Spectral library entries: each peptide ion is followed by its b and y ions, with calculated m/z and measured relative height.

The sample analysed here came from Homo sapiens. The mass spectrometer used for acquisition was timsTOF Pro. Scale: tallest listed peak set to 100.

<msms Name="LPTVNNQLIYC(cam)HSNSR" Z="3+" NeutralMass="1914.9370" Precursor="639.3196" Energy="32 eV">
<peak_mz>300.646 525.303 760.315 767.405 880.489 901.934 923.379 1036.463 1149.547 1391.648</peak_mz>
<intensity>60 84 48 100 79 89 80 36 66 50</intensity>
<annotation>"y5(2+)" "b5" "y6" "b7" "b8" "y15(2+)" "y7" "y8" "y9" "y11"</annotation>
</msms>

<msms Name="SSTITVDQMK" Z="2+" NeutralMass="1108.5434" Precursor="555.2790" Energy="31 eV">
<peak_mz>276.119 278.153 389.203 406.212 490.251 521.239 620.307 721.355 834.439 935.487 1022.519</peak_mz>
<intensity>13 18 15 29 26 41 25 100 41 24 8</intensity>
<annotation>"b3" "y2" "b4" "y3" "b5" "y4" "y5" "y6" "y7" "y8" "y9"</annotation>
</msms>

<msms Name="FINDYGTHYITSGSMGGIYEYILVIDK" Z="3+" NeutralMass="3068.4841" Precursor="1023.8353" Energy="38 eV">
<peak_mz>474.292 587.376 901.396 923.469 957.938 1039.470 1061.542 1155.630 1224.568 1325.616 1382.757</peak_mz>
<intensity>67 49 81 100 47 66 58 64 55 13 33</intensity>
<annotation>"y4" "y5" "b17(2+)" "y17(2+)" "b18(2+)" "b19(2+)" "y19(2+)" "y9" "b10" "b11" "y12"</annotation>
</msms>

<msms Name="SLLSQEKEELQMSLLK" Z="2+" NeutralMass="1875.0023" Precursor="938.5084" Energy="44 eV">
<peak_mz>314.207 373.281 460.313 529.298 591.353 658.341 719.412 915.478 1044.521 1090.581</peak_mz>
<intensity>100 85 61 89 35 75 62 22 30 52</intensity>
<annotation>"b3" "y3" "y4" "b5" "y5" "b6" "y6" "b8" "b9" "y9"</annotation>
</msms>